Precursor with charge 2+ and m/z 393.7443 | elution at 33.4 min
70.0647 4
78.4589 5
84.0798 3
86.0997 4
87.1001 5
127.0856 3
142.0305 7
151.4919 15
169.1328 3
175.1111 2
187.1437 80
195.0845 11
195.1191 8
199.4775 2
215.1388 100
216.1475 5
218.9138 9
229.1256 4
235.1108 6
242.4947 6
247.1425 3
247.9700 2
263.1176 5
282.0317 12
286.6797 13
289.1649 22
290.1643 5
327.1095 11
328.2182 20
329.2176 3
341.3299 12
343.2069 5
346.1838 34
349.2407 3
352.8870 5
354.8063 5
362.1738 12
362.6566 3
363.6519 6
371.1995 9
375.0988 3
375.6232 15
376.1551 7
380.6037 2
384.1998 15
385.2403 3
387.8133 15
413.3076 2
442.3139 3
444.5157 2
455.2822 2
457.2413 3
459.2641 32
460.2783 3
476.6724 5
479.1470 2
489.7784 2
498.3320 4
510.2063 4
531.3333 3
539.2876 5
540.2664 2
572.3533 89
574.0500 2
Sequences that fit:
1. TIIIGGGR (confidence 90%)
Formula: C34H63N11O10 | Precursor error: -2.4 ppm | Share of listed intensity explained: 56% | Backbone bonds with an ion: 4 of 7 | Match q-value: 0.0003 | Precursor neutral mass: 785.474 Da
Ions assigned: 215.1388 is b2; 572.3533 is y6; 187.1437 is a2; 346.1838 is y4; 459.2641 is y5; 289.1649 is y3; 328.2182 is b3; 286.6797 is y6^2; 498.3320 is b5

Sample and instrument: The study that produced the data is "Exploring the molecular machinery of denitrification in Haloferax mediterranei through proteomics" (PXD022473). Origin (species): Haloferax mediterranei ATCC 33500. Sample conditions: strain: R-4 (ATCC 33500); material: membrane fraction (detergent micelles); genotype: wild type; treatment: anaerobic with 50 mM nitrate (denitrifying); time: 6 days anaerobic incubation; medium: 20% salt water with 0.5% yeast extract; extract: Triton X-100 solubilised membrane proteins; method: reversed-phase peptide LC, positive ESI QTOF, Auto MS/MS. The enzyme used for digestion was trypsin. The spectra were recorded with CID fragmentation.